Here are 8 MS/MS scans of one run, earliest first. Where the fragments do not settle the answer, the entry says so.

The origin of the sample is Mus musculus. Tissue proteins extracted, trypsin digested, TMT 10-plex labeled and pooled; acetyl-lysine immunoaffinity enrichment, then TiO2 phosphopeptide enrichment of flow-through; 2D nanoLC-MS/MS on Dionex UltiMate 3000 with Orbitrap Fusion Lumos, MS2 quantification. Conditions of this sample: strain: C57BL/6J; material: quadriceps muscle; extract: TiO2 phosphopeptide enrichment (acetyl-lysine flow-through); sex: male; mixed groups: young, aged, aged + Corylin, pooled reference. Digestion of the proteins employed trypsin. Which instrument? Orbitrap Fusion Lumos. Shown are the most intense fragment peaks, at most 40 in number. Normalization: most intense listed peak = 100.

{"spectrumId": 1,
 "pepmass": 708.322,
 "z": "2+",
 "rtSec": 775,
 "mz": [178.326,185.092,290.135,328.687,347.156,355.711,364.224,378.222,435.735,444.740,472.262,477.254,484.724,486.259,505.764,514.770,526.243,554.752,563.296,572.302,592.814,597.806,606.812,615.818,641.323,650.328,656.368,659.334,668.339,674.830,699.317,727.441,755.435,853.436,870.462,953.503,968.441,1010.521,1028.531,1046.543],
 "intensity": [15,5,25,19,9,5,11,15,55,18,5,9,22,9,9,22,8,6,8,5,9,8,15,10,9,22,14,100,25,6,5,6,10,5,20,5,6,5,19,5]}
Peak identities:
290.135 → y3
347.156 → y4
968.441 → b6
484.724 → b6(2+)
656.368 → b4-98
755.435 → b5-98
378.222 → b5-98(2+)
870.462 → b6-98
435.735 → b6-98(2+)
486.259 → b7-98(2+)
526.243 → b7-18(2+)
1028.531 → b8-98
514.770 → b8-98(2+)
554.752 → b8-18(2+)
563.296 → b9-98(2+)
606.812 → b10-98(2+)
659.334 → p-98(2+)
699.317 → p-18(2+)
185.092 → internal-PS
Call: (+229.16)-RSNS(+79.97)VDTGPSS - 0.80; else (+229.16)-RS(+79.97)NSVDTGPSS - 0.15
Same sequence; the site is what is uncertain.

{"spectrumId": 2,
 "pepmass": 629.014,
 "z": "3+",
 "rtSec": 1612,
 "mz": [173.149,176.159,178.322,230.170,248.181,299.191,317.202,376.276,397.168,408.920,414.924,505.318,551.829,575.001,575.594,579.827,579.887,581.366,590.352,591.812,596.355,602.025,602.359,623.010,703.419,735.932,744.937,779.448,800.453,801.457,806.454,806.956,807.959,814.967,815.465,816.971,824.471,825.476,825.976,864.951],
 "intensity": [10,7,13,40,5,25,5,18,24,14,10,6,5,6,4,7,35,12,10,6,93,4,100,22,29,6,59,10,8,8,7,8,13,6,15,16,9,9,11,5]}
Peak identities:
376.276 → y1
505.318 → y2
703.419 → y4
581.366 → y6(2+)
744.937 → y9(2+)
397.168 → b1
591.812 → b6(2+)
735.932 → y9-18(2+)
596.355 → p-98(3+)
623.010 → p-18(3+)
230.170 → tag ion
Call: (+229.16)-S(+79.97)PTETK(+229.16)PTEK(+229.16) - 0.95
Modifications: a TMT 6/10/11-plex tag on the N-terminus, phosphorylation on S1, a TMT 6/10/11-plex tag on K6 and a TMT 6/10/11-plex tag on K10
Monoisotopic mass: 1884.0214 Da
Specificity: one end was not made by the enzyme
Residues whose order the peaks leave open: P2-E4, T5-K6, P7-T8

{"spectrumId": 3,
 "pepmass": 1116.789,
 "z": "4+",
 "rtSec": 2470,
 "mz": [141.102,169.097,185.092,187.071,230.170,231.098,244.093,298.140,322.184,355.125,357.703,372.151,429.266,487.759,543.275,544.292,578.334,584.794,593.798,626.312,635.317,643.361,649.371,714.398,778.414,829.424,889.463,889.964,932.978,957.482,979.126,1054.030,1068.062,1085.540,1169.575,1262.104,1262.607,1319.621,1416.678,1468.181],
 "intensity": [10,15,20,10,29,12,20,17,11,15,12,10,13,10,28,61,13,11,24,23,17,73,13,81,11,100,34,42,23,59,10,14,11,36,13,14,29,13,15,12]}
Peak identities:
578.334 → y3
649.371 → y4
778.414 → y5
889.463 → y12(2+)
932.978 → y13(2+)
1054.030 → y15(2+)
1262.104 → y19(2+)
1319.621 → y20(2+)
1468.181 → y23(2+)
979.126 → y23(3+)
429.266 → b2
544.292 → b3
643.361 → b4
714.398 → b5
829.424 → b6
957.482 → b7
1085.540 → b8
1416.678 → b11
141.102 → internal-PA-28
169.097 → internal-PA
185.092 → internal-SP
187.071 → internal-AD
231.098 → internal-TE
244.093 → internal-DQ
298.140 → internal-PAE
372.151 → internal-DQQ
230.170 → tag ion
889.964 → y12(2+) M+1
1262.607 → y19(2+) M+1
Call: (+229.16)-QADVADQQTTELPAEN(+0.98)GETENQSPASEEEK(+229.16)EAK(+229.16)SD - 0.95
Modifications: a TMT 6/10/11-plex tag on the N-terminus, deamidation on N16, a TMT 6/10/11-plex tag on K30 and a TMT 6/10/11-plex tag on K33
Monoisotopic mass: 4463.1192 Da
Residues whose order the peaks leave open: Q1-A2, T9-E11, P13-E15, G17-E20, N21-Q22, P24-K30, K33-D35

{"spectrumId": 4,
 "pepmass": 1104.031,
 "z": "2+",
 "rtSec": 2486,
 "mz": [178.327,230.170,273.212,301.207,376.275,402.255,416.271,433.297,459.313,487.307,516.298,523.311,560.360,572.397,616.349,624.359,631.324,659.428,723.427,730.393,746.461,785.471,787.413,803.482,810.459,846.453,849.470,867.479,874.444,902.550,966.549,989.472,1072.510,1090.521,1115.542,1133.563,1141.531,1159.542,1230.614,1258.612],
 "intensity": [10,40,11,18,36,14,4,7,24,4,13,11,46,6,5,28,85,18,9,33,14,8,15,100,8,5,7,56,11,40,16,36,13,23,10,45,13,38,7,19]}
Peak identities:
376.275 → y1
523.311 → y2
624.359 → y3
723.427 → y4
810.459 → y5
867.479 → y6
966.549 → y7
1115.542 → y8
301.207 → b1
402.255 → b2
516.298 → b3
631.324 → b4
730.393 → b5
787.413 → b6
874.444 → b7
989.472 → b8
1090.521 → b9
459.313 → y2-64
560.360 → y3-64
659.428 → y4-64
746.461 → y5-64
803.482 → y6-64
849.470 → y6-18
902.550 → y7-64
1072.510 → b9-18
273.212 → a1
846.453 → a7
230.170 → tag ion
Call: (+229.16)-ATNDVGSDTC(+45.99)VGSVTM(+15.99)K(+229.16) isolated at M+2 - 0.99
Modifications: a TMT 6/10/11-plex tag on the N-terminus, methylthio (MMTS) blocking on C10, oxidation on M16 and a TMT 6/10/11-plex tag on K17
Monoisotopic mass: 2204.0529 Da
Residues whose order the peaks leave open: none

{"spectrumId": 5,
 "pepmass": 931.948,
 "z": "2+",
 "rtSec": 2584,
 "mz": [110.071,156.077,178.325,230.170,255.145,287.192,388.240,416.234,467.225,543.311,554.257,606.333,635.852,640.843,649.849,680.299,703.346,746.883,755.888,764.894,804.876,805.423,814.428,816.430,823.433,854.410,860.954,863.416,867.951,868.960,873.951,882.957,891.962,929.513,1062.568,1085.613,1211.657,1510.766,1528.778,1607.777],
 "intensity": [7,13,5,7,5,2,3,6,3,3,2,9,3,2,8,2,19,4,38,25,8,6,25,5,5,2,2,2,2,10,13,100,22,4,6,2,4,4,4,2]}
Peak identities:
156.077 → y1
255.145 → y2
467.225 → y4
554.257 → y5
287.192 → b1
416.234 → b2
703.346 → b5
816.430 → b6
929.513 → b7
1085.613 → b8
543.311 → b8(2+)
804.876 → b13(2+)
854.410 → b14(2+)
680.299 → y7-98
1062.568 → y10-98
1211.657 → b10-98
606.333 → b10-98(2+)
649.849 → b11-98(2+)
1510.766 → b13-98
755.888 → b13-98(2+)
805.423 → b14-98(2+)
388.240 → a2
882.957 → p-98(2+)
110.071 → imm H
230.170 → tag ion
Call: (+229.16)-GEATDLLRGS(+79.97)SPDVH - 0.99
Modifications: a TMT 6/10/11-plex tag on the N-terminus and phosphorylation on S10
Monoisotopic mass: 1861.8774 Da
Specificity: one end was not made by the enzyme
Residues whose order the peaks leave open: A3-D5, G9-S10, P12-D13

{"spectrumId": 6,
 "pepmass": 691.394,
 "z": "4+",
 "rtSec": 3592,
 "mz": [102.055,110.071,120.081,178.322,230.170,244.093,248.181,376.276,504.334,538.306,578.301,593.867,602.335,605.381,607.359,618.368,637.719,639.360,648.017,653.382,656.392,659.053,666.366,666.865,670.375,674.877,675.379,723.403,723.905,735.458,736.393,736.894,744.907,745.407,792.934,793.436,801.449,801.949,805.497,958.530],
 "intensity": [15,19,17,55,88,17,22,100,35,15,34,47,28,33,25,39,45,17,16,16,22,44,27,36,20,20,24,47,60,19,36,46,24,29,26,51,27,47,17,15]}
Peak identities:
376.276 → y1
504.334 → y2
605.381 → y3
805.497 → y5
538.306 → b5(2+)
602.335 → b6(2+)
744.907 → b8(2+)
801.449 → b9(2+)
736.393 → b8-17(2+)
792.934 → b9-17(2+)
102.055 → imm E
230.170 → tag ion
736.894 → b8-17(2+) M+1
745.407 → b8(2+) M+1
801.949 → b9(2+) M+1
Call: (+229.16)-TK(+229.16)EEEQQ(+0.98)RLINELSTQK(+229.16) - 0.50; else (+229.16)-TK(+229.16)EEEQQR(+0.98)LINELSTQK(+229.16) - 0.40
Same sequence; the site is what is uncertain.

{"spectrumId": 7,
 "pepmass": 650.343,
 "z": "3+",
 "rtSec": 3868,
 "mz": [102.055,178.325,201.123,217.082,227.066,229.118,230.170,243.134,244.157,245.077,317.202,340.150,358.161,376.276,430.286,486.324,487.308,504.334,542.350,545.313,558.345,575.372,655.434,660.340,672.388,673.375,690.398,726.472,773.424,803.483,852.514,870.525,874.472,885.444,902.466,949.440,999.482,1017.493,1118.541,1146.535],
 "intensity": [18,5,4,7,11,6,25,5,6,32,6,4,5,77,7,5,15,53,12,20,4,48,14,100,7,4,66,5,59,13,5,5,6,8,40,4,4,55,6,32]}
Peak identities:
376.276 → y1
504.334 → y2
575.372 → y3
690.398 → y4
803.483 → y5
317.202 → b1
430.286 → b2
545.313 → b3
660.340 → b4
773.424 → b5
902.466 → b6
1017.493 → b7
1146.535 → b8
486.324 → y2-18
487.308 → y2-17
244.157 → y2-17(2+)
558.345 → y3-17
672.388 → y4-18
673.375 → y4-17
999.482 → b7-18
874.472 → a6
1118.541 → a8
201.123 → internal-ID-28
217.082 → internal-ED-28
227.066 → internal-ED-18
229.118 → internal-ID
243.134 → internal-LE
245.077 → internal-ED
340.150 → internal-DLE-18
358.161 → internal-DLE
102.055 → imm E
230.170 → tag ion
Call: (+229.16)-SIDDLEDELDAQK(+229.16) - 0.75

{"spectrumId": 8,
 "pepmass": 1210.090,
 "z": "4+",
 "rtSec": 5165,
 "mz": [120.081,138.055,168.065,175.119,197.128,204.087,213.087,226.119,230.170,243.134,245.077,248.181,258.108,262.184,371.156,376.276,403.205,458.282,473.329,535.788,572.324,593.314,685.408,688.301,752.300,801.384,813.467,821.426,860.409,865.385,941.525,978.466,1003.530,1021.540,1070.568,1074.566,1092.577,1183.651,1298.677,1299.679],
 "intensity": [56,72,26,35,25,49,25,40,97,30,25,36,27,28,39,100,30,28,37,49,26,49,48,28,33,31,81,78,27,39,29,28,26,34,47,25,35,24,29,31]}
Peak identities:
175.119 → y1
403.205 → y3
458.282 → b2
572.324 → b3
685.408 → b4
813.467 → b5
941.525 → b6
1070.568 → b7
1183.651 → b8
1298.677 → b9
120.081 → imm F
230.170 → tag ion
1299.679 → b9 M+1
Call: (+229.16)-LDNLQQEIDFLTALY(+79.97)QAELSQMQTQISETNVILSMDNNR isolated at M+1 - 0.40; else (+229.16)-LDNLQQEIDFLTALYQAELSQMQTQISETNVILS(+79.97)MDNNR isolated at M+1 - 0.20; else (+229.16)-LDNLQQEIDFLTALYQAELSQMQTQIS(+79.97)ETNVILSMDNNR isolated at M+1 - 0.10; else (+229.16)-LDNLQQEIDFLTALYQAELSQMQTQISET(+79.97)NVILSMDNNR isolated at M+1 - 0.05
Same sequence; the site is what is uncertain.